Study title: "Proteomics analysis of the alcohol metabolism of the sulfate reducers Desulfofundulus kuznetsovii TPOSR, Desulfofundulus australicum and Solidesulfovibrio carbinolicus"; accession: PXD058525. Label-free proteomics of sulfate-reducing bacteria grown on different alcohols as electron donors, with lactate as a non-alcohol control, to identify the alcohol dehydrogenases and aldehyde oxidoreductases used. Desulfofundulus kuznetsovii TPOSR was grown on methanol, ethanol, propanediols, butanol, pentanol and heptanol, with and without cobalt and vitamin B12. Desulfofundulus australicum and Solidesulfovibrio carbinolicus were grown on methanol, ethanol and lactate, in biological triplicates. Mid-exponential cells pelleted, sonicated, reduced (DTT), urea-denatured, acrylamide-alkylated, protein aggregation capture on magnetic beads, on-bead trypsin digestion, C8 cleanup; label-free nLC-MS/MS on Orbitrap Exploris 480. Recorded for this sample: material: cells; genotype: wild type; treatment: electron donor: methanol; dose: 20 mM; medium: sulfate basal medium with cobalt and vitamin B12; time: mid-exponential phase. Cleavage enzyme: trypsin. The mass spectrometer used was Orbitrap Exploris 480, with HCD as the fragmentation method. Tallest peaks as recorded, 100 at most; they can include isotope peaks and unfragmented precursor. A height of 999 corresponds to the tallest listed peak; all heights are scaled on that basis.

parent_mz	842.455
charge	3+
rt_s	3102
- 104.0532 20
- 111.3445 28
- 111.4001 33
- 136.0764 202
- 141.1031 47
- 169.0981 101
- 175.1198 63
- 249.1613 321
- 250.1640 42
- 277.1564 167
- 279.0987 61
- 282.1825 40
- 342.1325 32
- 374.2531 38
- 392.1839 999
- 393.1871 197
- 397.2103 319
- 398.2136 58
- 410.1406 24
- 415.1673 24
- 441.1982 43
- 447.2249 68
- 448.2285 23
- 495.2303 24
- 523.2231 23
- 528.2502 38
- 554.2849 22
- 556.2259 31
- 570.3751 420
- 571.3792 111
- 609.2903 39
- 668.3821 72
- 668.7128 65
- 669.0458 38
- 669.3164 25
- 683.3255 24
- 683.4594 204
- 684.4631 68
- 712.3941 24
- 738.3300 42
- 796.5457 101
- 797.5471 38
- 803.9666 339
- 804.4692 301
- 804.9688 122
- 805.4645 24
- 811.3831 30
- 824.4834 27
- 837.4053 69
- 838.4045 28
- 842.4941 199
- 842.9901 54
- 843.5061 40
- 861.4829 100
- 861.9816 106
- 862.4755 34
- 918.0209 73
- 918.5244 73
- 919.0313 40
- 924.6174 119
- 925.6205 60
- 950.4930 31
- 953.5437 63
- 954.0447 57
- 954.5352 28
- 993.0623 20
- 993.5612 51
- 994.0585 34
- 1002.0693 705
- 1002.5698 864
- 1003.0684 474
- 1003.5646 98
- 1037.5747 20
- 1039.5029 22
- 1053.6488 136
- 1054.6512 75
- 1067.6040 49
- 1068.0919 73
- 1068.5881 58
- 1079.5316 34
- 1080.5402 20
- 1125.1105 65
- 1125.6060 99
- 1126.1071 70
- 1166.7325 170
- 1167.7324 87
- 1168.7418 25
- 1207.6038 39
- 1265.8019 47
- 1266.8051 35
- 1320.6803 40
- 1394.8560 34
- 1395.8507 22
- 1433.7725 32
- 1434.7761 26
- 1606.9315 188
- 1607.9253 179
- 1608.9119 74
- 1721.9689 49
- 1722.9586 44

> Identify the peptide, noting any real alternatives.
LYDMPALDPDEVLEQILPVAKR, confident, 99%

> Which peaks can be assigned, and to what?
104.0532: Imm-M; 136.0764: Imm-Y; 141.1031: PA-CO internal; 169.0981: PA internal; 175.1198: y1; 249.1613: a2; 250.1640: a2 M+1; 277.1564: b2; 279.0987: YD internal; 282.1825: PAL internal; 342.1325: PDE internal; 374.2531: y3; 392.1839: b3; 393.1871: b3 M+1; 397.2103: PALD internal; 398.2136: PALD internal M+1; 410.1406: YDM internal; 415.1673: DMPA internal; 441.1982: LDPD internal; 495.2303: a4; 523.2231: b4; 554.2849: PDEVL internal; 570.3751: y5; 571.3792: y5 M+1; 609.2903: PALDPD internal; 683.3255: PDEVLE internal; 683.4594: y6; 684.4631: y6 M+1; 796.5457: y7; 797.5471: y7 M+1; 803.9666: y14++; 804.4692: y14++ M+1; 804.9688: y14++ M+2; 805.4645: y14++ M+3; 861.4829: y15++; 861.9816: y15++ M+1; 862.4755: y15++ M+2; 918.0209: y16++; 918.5244: y16++ M+1; 919.0313: y16++ M+2; 953.5437: y17++; 954.0447: y17++ M+1; 993.0623: y18-H2O++; 993.5612: y18-NH3++; 994.0585: y18-NH3++ M+1; 1002.0693: y18++; 1002.5698: y18++ M+1; 1003.0684: y18++ M+2; 1003.5646: y18++ M+3; 1053.6488: y9; 1054.6512: y9 M+1; 1125.1105: y20++; 1125.6060: y20++ M+1; 1126.1071: y20++ M+2; 1166.7325: y10; 1167.7324: y10 M+1; 1168.7418: y10 M+2; 1265.8019: y11; 1266.8051: y11 M+1; 1394.8560: y12; 1395.8507: y12 M+1; 1606.9315: y14; 1607.9253: y14 M+1; 1721.9689: y15; 1722.9586: y15 M+1

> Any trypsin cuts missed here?
1 in total, after K21.

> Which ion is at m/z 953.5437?
Assignment for m/z 953.5437: y17++, i.e. the last 17 residues (ALDPDEVLEQILPVAKR), charge 2+.